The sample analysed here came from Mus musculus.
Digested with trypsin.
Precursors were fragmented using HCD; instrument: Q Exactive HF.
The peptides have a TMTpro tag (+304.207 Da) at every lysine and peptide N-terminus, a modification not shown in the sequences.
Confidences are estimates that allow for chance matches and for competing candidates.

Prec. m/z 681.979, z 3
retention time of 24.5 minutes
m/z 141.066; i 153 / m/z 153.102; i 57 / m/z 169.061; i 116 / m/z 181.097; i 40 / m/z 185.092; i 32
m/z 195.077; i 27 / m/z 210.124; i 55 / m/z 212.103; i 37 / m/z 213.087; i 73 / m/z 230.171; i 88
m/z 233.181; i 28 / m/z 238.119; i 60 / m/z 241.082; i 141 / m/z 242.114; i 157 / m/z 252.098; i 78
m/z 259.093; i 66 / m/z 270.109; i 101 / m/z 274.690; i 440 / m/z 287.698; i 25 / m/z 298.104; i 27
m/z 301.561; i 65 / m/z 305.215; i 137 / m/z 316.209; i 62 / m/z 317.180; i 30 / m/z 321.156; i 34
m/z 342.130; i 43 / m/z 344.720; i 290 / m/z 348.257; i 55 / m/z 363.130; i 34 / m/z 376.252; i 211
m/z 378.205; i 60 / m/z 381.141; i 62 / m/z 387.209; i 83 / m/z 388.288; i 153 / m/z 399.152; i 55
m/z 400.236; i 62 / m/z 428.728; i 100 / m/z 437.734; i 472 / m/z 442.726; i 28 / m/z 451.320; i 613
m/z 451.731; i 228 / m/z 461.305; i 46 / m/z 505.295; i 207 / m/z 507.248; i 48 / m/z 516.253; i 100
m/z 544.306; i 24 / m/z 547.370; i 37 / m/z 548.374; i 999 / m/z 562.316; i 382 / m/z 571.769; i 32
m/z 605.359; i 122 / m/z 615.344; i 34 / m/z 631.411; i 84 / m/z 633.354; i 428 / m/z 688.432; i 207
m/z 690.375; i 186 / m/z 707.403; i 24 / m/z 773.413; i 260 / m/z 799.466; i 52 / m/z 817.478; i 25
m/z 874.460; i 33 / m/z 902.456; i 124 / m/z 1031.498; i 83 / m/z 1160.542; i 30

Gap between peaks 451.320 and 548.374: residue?
The gap is 97.054, which matches proline (P), residue mass 97.053.

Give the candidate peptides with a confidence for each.
AEGAGT[Phospho]EEEGT[Phospho]PK (0.99)

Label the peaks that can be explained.
241.08 [int. EE-18] | 259.09 [int. EE] | 274.69 [y2^2+] | 305.22 [cleaved tag] | 316.21 [y3-98^2+] | 344.72 [y4-98^2+] | 348.26 [a1] | 376.25 [b1] | 451.32 [y1] | 505.30 [b2] | 544.31 [b3-18] | 548.37 [y2] | 562.32 [b3] | 605.36 [a4] | 615.34 [b4-18] | 631.41 [y3-98] | 633.35 [b4] | 688.43 [y4-98] | 690.38 [b5] | 773.41 [b6-98] | 817.48 [y5-98] | 902.46 [b7-98] | 1031.50 [b8-98] | 1160.54 [b9-98]

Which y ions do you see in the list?
y1 and y2.

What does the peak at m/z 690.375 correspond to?
Ion: b5. m/z: 690.375. Corresponds to the first 5 residues (AEGAG), charge 1+.

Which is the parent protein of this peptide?
Brain acid soluble protein 1 (Basp1, Q91XV3), residues 26 to 38.

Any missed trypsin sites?
None were missed.